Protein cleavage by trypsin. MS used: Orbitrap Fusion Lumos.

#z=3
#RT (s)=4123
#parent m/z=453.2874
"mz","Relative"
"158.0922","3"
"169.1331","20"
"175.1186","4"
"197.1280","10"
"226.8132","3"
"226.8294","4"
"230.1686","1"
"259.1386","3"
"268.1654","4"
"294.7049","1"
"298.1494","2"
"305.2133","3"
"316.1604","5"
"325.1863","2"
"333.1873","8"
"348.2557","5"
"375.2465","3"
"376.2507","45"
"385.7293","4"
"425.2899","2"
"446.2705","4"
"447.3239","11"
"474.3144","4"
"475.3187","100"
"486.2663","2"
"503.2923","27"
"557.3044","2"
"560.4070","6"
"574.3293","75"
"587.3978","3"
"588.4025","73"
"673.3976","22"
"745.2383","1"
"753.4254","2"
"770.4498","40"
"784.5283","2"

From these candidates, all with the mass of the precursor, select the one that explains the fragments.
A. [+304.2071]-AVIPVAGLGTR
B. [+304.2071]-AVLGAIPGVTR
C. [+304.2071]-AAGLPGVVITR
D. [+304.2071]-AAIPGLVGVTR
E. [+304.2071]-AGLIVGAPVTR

A - [+304.2071]-AVIPVAGLGTR.

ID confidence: 99%
Peak labels:
m/z 158.0922: y1-17
m/z 169.1331: internal PV-28
m/z 175.1186: y1
m/z 197.1280: internal PV
m/z 259.1386: y2-17
m/z 268.1654: internal PVA
m/z 305.2133: whole tag
m/z 316.1604: y3-17
m/z 325.1863: internal PVAG
m/z 333.1873: y3
m/z 348.2557: a1
m/z 376.2507: b1
m/z 385.7293: y8(2+)
m/z 446.2705: y4
m/z 447.3239: a2
m/z 475.3187: b2
m/z 486.2663: y5-17
m/z 503.2923: y5
m/z 557.3044: y6-17
m/z 560.4070: a3
m/z 574.3293: y6
m/z 588.4025: b3
m/z 673.3976: y7
m/z 753.4254: y8-17
m/z 770.4498: y8
m/z 784.5283: b5